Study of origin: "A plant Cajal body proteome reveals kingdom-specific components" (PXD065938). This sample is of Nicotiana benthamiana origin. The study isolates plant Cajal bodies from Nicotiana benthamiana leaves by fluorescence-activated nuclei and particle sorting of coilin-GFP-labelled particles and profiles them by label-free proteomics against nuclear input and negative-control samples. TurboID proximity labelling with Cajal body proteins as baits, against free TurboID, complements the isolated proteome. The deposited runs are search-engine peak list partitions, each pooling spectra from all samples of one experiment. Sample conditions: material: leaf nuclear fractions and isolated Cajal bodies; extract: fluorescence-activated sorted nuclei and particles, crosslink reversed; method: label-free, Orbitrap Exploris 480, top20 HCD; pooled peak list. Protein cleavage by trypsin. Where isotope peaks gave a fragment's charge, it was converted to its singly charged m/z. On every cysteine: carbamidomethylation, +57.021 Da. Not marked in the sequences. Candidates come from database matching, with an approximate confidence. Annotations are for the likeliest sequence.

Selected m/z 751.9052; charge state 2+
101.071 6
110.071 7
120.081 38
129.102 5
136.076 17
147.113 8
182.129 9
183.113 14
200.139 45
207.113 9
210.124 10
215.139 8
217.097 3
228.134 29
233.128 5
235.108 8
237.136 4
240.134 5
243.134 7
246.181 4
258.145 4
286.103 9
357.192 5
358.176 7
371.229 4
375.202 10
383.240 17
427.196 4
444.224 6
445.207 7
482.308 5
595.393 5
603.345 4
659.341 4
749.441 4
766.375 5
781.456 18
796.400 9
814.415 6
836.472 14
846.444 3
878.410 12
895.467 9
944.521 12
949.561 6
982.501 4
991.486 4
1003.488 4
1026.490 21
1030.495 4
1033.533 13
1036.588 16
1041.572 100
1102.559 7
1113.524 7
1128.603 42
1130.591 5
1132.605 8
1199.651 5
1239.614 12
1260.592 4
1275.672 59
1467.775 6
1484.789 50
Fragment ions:
y1 147.113
y2 246.181
y3 383.240
y4 482.308
y5 595.393
y7 781.456
y8 944.521
y9 1041.572
y10 1128.603
y11 1275.672
b2 228.134
b3 375.202
y1-H2O 129.102
b2-H2O 210.124
b3-H2O 357.192
b3-NH3 358.176
b4-H2O 444.224
b4-NH3 445.207
b9-H2O 1003.488
b10-H2O 1102.559
b11-H2O 1239.614
a1 101.071
a2 200.139
int(FS-CO) 207.113
int(EL-CO) 215.139
int(FS-H2O) 217.097
int(FS) 235.108
int(VH) 237.136
int(EL) 243.134
int(PYGELV) 659.341
imm H 110.071
imm F 120.081
imm Y 136.076
Plausible peptides:
* QVFSPYGELVHVK (very strong)
Modified residues: none
Monoisotopic mass: 1501.7929 Da
Precursor error: +2.0 ppm
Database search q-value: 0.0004
Measured neutral mass: 1501.796 Da
Residues whose order the peaks leave open: Q1-V2, G7-E8